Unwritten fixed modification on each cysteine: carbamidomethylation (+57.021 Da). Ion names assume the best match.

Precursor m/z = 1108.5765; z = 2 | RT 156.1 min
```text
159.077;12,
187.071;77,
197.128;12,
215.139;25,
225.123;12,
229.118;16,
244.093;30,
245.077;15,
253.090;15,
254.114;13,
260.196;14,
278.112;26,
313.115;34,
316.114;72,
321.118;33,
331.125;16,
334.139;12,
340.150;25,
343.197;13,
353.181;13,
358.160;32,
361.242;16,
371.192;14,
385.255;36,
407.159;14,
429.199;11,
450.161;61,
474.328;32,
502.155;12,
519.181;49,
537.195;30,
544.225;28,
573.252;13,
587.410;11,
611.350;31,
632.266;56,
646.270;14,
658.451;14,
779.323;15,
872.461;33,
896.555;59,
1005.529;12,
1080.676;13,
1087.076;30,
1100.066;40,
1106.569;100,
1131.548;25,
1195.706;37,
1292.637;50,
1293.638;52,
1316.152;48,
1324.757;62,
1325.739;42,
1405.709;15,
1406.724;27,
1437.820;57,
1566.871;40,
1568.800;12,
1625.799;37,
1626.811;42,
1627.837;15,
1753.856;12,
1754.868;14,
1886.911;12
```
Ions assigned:
m/z 260.196: y2 +LK
m/z 361.242: y3 +T
m/z 474.328: y4 +L
m/z 587.410: y5 +I
m/z 658.451: y6 +A
m/z 896.555: y8 +HT
m/z 1080.676: y10 +AI
m/z 1195.706: y11 +D
m/z 1324.757: y12 +E
m/z 1437.820: y13 +L
m/z 1566.871: y14 +E
m/z 1005.529: y18^2+
m/z 321.118: b2 +[Carbamyl]-YN
m/z 450.161: b3 +E
m/z 537.195: b4 +S
m/z 779.323: b6 +LE
m/z 519.181: b4-H2O
m/z 632.266: b5-H2O
m/z 1100.066: precursor-NH3^2+
m/z 313.115: internal NES-H2O
m/z 316.114: internal EDA
m/z 331.125: internal NES
m/z 340.150: internal LED-H2O
m/z 358.160: internal LED
m/z 429.199: internal LEDA
Leading candidate: [Carbamyl]-YNESLELEDAIHTAILTLK
Assignment confidence: 0.90
Mods: carbamylation on the N-terminus
Theoretical neutral mass: 2215.1372 Da
Bond coverage: 15 of 18
Protein: Proteasome subunit alpha type (NEMVEDRAFT_v1g165493, A7S263)
Location: 177-195
Organism: Nematostella vectensis
Precursor neutral mass: 2215.138 Da
Order taken from the database: A10-I11, H12-T13, L18-K19

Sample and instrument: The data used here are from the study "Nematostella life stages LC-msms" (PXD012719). Species sampled: Nematostella vectensis. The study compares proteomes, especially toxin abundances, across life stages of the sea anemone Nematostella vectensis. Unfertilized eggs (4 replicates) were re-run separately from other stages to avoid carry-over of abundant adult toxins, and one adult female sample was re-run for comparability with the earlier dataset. Proteins were digested with trypsin. Spectra were recorded on Q Exactive using HCD fragmentation.